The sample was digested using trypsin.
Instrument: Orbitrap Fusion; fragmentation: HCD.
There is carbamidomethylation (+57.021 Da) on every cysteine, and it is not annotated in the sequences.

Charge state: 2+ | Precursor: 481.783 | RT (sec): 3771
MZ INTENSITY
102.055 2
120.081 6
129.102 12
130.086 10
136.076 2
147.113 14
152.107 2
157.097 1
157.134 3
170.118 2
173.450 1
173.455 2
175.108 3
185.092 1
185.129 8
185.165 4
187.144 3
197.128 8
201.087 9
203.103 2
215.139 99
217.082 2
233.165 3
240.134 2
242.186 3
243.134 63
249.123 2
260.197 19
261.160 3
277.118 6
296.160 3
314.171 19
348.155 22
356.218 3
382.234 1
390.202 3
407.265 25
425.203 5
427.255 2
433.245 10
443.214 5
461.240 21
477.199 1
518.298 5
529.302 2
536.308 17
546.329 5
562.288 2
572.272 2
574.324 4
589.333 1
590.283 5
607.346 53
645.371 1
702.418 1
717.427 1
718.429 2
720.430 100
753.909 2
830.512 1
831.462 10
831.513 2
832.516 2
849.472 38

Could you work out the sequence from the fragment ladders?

Given a precursor m/z of 481.783 and a charge of 2+, the neutral mass equals 961.551 Da.

Stepping through the y ions from the C-terminus, beginning from water plus a proton (19.018):
y1 147.113: +128.095 = K
y2 260.197: +113.084 = L/I
y3 407.265: +147.068 = F
y4 536.308: +129.043 = E
y5 607.346: +71.038 = A
y6 720.430: +113.084 = L/I
y7 849.472: +129.042 = E
Last y -> MH+ (whole peptide): 113.09 = L/I

b ladder as read from the N-terminus, with a proton (1.007) as the base:
b2 243.134: +242.127 = possibly E + L/I, or K + N (order not shown)
b3 356.218: +113.084 = L/I
b4 427.255: +71.037 = A

The matching sequence is LEIAEFLK, which has a calculated mass of 961.548 Da. These steps cannot tell L from I.

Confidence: 0.99
Explained peaks: 147.113 -> y(1), 260.197 -> y(2), 407.265 -> y(3), 536.308 -> y(4), 607.346 -> y(5), 720.430 -> y(6), 849.472 -> y(7), 243.134 -> b(2), 356.218 -> b(3), 427.255 -> b(4), 129.102 -> y(1)-H2O, 130.086 -> y(1)-NH3, 242.186 -> y(2)-H2O, 518.298 -> y(4)-H2O, 589.333 -> y(5)-H2O, 702.418 -> y(6)-H2O, 831.462 -> y(7)-H2O, 215.139 -> a(2), 157.134 -> int(IA-CO), 185.129 -> int(IA), 201.087 -> int(AE), 233.165 -> int(FL-CO), 249.123 -> int(EF-CO), 261.160 -> int(FL), 277.118 -> int(EF), 296.160 -> int(EIA-H2O), 314.171 -> int(EIA), 348.155 -> int(AEF), 390.202 -> int(EFL), 443.214 -> int(EIAE), 461.240 -> int(IAEF), 102.055 -> Imm-E, 120.081 -> Imm-F